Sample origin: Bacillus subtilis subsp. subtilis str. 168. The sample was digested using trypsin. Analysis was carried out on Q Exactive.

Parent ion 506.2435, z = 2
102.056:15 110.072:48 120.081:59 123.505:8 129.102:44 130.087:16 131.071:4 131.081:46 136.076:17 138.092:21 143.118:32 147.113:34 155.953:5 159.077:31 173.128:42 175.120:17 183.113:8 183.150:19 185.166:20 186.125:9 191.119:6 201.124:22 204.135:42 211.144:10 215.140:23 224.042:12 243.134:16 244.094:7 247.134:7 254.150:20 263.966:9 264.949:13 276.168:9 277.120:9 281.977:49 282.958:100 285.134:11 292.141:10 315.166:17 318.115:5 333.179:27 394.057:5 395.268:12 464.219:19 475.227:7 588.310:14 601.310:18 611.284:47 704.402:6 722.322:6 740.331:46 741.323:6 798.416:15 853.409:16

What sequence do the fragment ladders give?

The precursor at m/z 506.2435 with charge 2+ has a neutral mass of 1010.472 Da.

The y series is read from the C-terminus and starts from water plus a proton (19.018):
y1 147.113: +128.095 = K
y2 204.135: +57.022 = G
y3 333.179: +129.044 = E
y4 464.219: +131.040 = M
y5 611.284: +147.065 = F
y6 740.331: +129.047 = E
y7 853.409: +113.078 = L/I
Last y ion to whole peptide (MH+): 158.07 = tentatively A + S, or G + T, order unknown

What the steps support is [158.07]LEFMEGK; they leave the rest open. Leu and Ile weigh the same, so both are written L.

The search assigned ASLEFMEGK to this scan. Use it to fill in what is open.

AS accounts for the 158.07 gap (calc. 158.069).
The peptide's calculated mass is 1010.474 Da.

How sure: 99%
Peaks accounted for: 147.113: y1; 204.135: y2; 333.179: y3; 464.219: y4; 611.284: y5; 740.331: y6; 853.409: y7; 159.077: b2; 129.102: y1-H2O; 130.087: y1-NH3; 186.125: y2-H2O; 315.166: y3-H2O; 722.322: y6-H2O; 254.150: b3-H2O; 131.081: a2; 318.115: int. MEG; 102.056: immonium E; 120.081: immonium F